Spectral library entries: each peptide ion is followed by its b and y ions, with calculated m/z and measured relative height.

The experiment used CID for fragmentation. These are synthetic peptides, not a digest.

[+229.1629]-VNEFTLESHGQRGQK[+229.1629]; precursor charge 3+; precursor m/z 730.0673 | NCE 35
  329.239: 1477 = b1
  359.232: 454 = y4^2
  376.276: 1818 = y1
  423.261: 227 = y5^2
  443.282: 1136 = b2
  451.772: 568 = y6^2
  504.334: 454 = y2
  520.302: 1023 = y7^2
  561.356: 2046 = y3
  563.818: 10000 = y8^2
  572.324: 2159 = b3
  628.339: 1250 = y9^2
  643.833: 909 = b9^2
  672.343: 1136 = b10^2
  684.881: 682 = y10^2
  719.393: 3977 = b4
  735.405: 341 = y11^2
  736.373: 454 = b11^2
  808.939: 3750 = y12^2
  814.423: 1364 = b12^2
  820.440: 1136 = b5
  842.934: 568 = b13^2
  845.515: 227 = y5
  873.460: 1364 = y13^2
  902.537: 909 = y6
  906.963: 1477 = b14^2
  930.482: 5796 = y14^2
  933.524: 1250 = b6
  1039.596: 341 = y7
  1062.567: 3523 = b7
  1126.628: 454 = y8
  1149.599: 909 = b8
  1255.670: 227 = y9
  1286.658: 227 = b9
  1368.755: 114 = y10
  1471.738: 114 = b11

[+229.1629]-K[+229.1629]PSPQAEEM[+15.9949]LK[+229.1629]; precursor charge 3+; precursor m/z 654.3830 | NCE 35
  376.276: 3333 = y1
  489.360: 3333 = y2
  498.816: 3333 = b5^2
  534.334: 5000 = b6^2
  587.428: 3333 = b1
  595.818: 1666 = y8^2
  598.856: 10000 = b7^2
  636.395: 1666 = y3
  663.377: 3333 = b8^2
  687.860: 1666 = y10^2
  736.895: 3333 = b9^2
  765.438: 1666 = y4
  793.437: 1666 = b10^2

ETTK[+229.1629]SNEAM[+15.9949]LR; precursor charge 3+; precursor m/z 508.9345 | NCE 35
  175.119: 2208 = y1
  218.123: 130 = y3^2
  231.098: 779 = b2
  253.641: 390 = y4^2
  288.203: 2338 = y2
  318.163: 1169 = y5^2
  332.145: 519 = b3
  345.205: 1688 = b4^2
  375.184: 1299 = y6^2
  388.721: 909 = b5^2
  418.700: 1688 = y7^2
  435.238: 5195 = y3
  445.743: 1688 = b6^2
  545.783: 260 = b8^2
  597.329: 3118 = y8^2
  619.300: 1039 = b9^2
  635.318: 10000 = y5
  647.853: 5972 = y9^2
  675.842: 1688 = b10^2
  689.403: 779 = b4
  698.377: 260 = y10^2
  749.361: 4155 = y6
  776.435: 260 = b5
  836.393: 5586 = y7

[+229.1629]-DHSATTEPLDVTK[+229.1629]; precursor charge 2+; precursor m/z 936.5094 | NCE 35
  345.197: 2100 = b1
  376.276: 2400 = y1
  421.714: 100 = b6^2
  477.323: 1899 = y2
  482.256: 1100 = b2
  569.288: 1100 = b3
  576.392: 6499 = y3
  640.325: 1400 = b4
  648.817: 300 = b10^2
  691.419: 1300 = y4
  695.885: 100 = y11^2
  698.351: 200 = b11^2
  741.373: 1300 = b5
  764.414: 1100 = y12^2
  804.503: 200 = y5
  842.421: 900 = b6
  901.556: 10000 = y6
  971.463: 5601 = b7
  1030.598: 1600 = y7
  1068.516: 300 = b8
  1131.646: 1801 = y8
  1181.600: 700 = b9
  1232.694: 2100 = y9
  1296.627: 4800 = b10
  1303.731: 1899 = y10
  1390.763: 1300 = y11
  1395.695: 700 = b11
  1496.743: 400 = b12
  1527.822: 1400 = y12

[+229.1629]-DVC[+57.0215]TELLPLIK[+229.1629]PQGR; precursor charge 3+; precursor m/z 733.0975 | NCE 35
  345.197: 800 = b1
  407.758: 400 = y5^2
  444.266: 500 = b2
  457.252: 2700 = y4
  464.301: 500 = y6^2
  520.843: 100 = y7^2
  569.369: 10000 = y8^2
  604.296: 1300 = b3
  625.911: 1700 = y9^2
  682.453: 2000 = y10^2
  705.344: 800 = b4
  797.498: 600 = y12^2
  814.510: 1400 = y5
  834.386: 4099 = b5
  871.020: 2500 = b11^2
  877.513: 900 = y13^2
  919.547: 100 = b12^2
  927.048: 600 = y14^2
  927.594: 1899 = y6
  947.471: 3701 = b6
  983.576: 300 = b13^2
  1012.087: 900 = b14^2
  1040.678: 600 = y7
  1060.555: 3401 = b7
  1137.731: 6201 = y8
  1250.815: 300 = y9
  1270.691: 100 = b9

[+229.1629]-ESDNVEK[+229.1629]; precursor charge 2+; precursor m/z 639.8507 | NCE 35
  359.213: 2300 = b1
  359.718: 400 = y4^2
  376.276: 3601 = y1
  446.245: 800 = b2
  505.318: 2100 = y2
  561.272: 10000 = b3
  604.387: 1400 = y3
  675.315: 1400 = b4
  718.430: 8501 = y4
  774.383: 1500 = b5
  833.457: 900 = y5
  903.426: 3201 = b6
  920.489: 2800 = y6

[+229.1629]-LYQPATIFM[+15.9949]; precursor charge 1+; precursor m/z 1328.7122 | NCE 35
  506.318: 1100 = b2
  634.376: 6401 = b3
  695.343: 1300 = y6
  731.429: 200 = b4
  802.466: 2000 = b5
  823.402: 300 = y7
  903.514: 4900 = b6
  986.465: 300 = y8
  1016.598: 10000 = b7
  1163.666: 8701 = b8

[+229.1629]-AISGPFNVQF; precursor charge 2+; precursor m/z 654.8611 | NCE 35
  294.145: 3149 = y2
  301.207: 370 = b1
  393.213: 741 = y3
  414.291: 2407 = b2
  501.323: 1296 = b3
  507.256: 1851 = y4
  558.345: 1482 = b4
  751.377: 370 = y6
  802.466: 1482 = b6
  808.399: 370 = y7
  895.431: 1482 = y8
  916.509: 3149 = b7
  1008.515: 185 = y9
  1015.577: 10000 = b8
  1143.636: 185 = b9